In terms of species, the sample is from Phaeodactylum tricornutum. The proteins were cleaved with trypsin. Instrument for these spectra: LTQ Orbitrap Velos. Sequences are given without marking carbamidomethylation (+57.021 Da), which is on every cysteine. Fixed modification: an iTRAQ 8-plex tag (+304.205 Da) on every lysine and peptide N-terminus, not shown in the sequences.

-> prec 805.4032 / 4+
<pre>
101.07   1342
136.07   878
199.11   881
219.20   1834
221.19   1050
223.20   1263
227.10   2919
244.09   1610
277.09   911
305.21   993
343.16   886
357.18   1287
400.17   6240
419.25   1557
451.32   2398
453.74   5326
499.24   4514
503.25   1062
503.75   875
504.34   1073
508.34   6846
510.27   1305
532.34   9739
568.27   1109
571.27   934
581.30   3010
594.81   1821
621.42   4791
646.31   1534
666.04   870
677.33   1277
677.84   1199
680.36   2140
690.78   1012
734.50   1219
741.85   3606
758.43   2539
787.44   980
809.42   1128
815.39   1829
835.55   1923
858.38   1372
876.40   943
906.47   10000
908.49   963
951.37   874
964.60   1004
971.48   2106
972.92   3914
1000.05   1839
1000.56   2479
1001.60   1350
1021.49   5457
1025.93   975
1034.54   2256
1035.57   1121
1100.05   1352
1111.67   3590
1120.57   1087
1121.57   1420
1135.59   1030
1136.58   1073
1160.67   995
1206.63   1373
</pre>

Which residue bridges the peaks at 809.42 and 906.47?
The interval measures 97.05 and matches proline (P), residue mass 97.05.

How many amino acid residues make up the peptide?
A total of 25 residues.

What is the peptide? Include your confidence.
NIPEFETAM[Oxidation]EFILDQVDPEVAATYR (confident)

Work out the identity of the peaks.
101.07 [Imm-Q], 136.07 [Imm-Y], 343.16 [internal-DQV], 357.18 [internal-LDQ], 419.25 [b(1)], 453.74 [y(8)++], 504.34 [a(2)], 510.27 [y(4)], 532.34 [b(2)], 581.30 [y(5)], 680.36 [y(6)], 758.43 [b(4)], 809.42 [y(7)], 906.47 [y(8)], 1021.49 [y(9)], 1034.54 [b(6)], 1120.57 [y(10)], 1121.57 [y(10) isotope], 1135.59 [b(7)], 1136.58 [b(7) isotope], 1206.63 [b(8)]

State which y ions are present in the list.
y4, y5, y6, y7, y8, y9 and y10.

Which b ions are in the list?
b1, b2, b4, b6, b7 and b8.

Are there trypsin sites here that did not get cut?
No.